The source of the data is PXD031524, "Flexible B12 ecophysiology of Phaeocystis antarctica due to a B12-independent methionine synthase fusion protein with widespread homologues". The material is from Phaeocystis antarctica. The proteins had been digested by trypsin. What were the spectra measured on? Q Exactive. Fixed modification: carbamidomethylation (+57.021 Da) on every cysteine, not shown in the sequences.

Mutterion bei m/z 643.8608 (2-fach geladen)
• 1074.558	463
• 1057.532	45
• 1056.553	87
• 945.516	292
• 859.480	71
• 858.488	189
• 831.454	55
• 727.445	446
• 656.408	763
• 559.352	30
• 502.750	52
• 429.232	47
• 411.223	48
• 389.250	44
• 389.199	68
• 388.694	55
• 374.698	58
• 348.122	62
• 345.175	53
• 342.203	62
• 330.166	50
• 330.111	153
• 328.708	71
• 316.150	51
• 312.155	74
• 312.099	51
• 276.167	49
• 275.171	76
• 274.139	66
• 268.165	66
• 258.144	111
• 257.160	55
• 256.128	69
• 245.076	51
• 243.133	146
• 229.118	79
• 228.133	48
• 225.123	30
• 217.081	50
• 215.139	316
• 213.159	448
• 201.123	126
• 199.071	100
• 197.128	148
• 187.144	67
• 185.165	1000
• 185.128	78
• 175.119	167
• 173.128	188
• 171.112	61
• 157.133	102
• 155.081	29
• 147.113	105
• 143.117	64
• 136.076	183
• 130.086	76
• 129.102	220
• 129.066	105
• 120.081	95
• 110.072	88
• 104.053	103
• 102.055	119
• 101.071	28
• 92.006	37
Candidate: LVESMAPGIITR - high
Mods: none; Chemical formula: C56H99N15O17S; Precursor mass error: +0.5 ppm; Protein: ATP synthase subunit alpha (atpA, G9FIC2); Position in protein: 129-140; Protein's organism: Phaeocystis antarctica; Neutral mass: 1285.707 Da
Matched peaks: {"a2": 185.165, "y6": 656.408, "y10": 1074.558, "b2": 213.159, "y7": 727.445, "internal-IT": 215.139, "y9": 945.516, "y8": 858.488, "y1": 175.119, "internal-ESM-H2O": 330.111, "internal-IT-H2O": 197.128, "internal-VE-CO": 201.123, "E immonium": 102.055, "M immonium": 104.053, "internal-ES-H2O": 199.071, "y10-H2O": 1056.553, "internal-VE": 229.118, "y6^2+": 328.708, "internal-IT-CO": 187.144, "internal-PGI": 268.165, "internal-GI-CO": 143.117, "internal-ESM": 348.122, "b3": 342.203, "internal-GI": 171.112, "internal-VES": 316.150, "internal-ES": 217.081, "y2": 276.167, "b4-H2O": 411.223, "b4": 429.232, "y10-NH3": 1057.532, "y3": 389.250, "y5": 559.352, "internal-PG": 155.081}